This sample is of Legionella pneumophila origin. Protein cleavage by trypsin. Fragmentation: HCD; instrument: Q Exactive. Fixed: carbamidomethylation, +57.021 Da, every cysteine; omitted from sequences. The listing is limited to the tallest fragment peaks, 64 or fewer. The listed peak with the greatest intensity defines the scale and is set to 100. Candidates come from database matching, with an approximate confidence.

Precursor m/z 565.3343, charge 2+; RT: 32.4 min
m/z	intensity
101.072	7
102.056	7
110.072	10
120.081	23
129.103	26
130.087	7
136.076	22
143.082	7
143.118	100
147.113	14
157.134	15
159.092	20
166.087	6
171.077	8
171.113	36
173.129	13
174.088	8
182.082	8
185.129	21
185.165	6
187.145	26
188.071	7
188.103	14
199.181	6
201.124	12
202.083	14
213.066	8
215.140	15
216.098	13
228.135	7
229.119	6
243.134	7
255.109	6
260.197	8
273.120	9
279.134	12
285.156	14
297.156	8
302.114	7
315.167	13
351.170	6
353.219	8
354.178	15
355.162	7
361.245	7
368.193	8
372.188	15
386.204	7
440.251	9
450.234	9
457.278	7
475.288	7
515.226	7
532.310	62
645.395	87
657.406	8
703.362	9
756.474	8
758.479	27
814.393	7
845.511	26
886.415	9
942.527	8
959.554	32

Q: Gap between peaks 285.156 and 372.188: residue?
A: Delta = 87.032; match: serine (S) (residue mass 87.032).

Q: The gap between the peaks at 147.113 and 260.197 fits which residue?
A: The step is 113.084; leucine or isoleucine (L/I) has residue mass 113.084 and matches it.

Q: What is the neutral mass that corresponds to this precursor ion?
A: 1128.654 Da, where the mass equals 2 times (m/z − 1.00728).

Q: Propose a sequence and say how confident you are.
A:
  GINSLIGNTLK (confidence 0.99)

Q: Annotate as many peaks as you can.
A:
y1-H2O	129.103
y1-NH3	130.087
a2	143.118
y1	147.113
b2	171.113
int. SL-CO	173.129
int. NS-CO	174.088
int. TL-CO	187.145
int. NT-CO	188.103
int. SL	201.124
int. NS	202.083
int. TL	215.140
int. NT	216.098
int. IN	228.135
int. GNT-H2O	255.109
y2	260.197
int. GNT	273.120
b3	285.156
int. INS-H2O	297.156
int. INS	315.167
b4-H2O	354.178
b4-NH3	355.162
y3	361.245
b4	372.188
int. IGNT	386.204
y4-H2O	457.278
y4	475.288
y5	532.310
y6	645.395
y7	758.479
y8	845.511
y9-NH3	942.527
y9	959.554

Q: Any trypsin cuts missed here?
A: None.

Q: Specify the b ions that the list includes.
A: b2, b3 and b4.

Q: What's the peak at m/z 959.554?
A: Assignment for m/z 959.554: y9, i.e. the last 9 residues (NSLIGNTLK), charge 1+.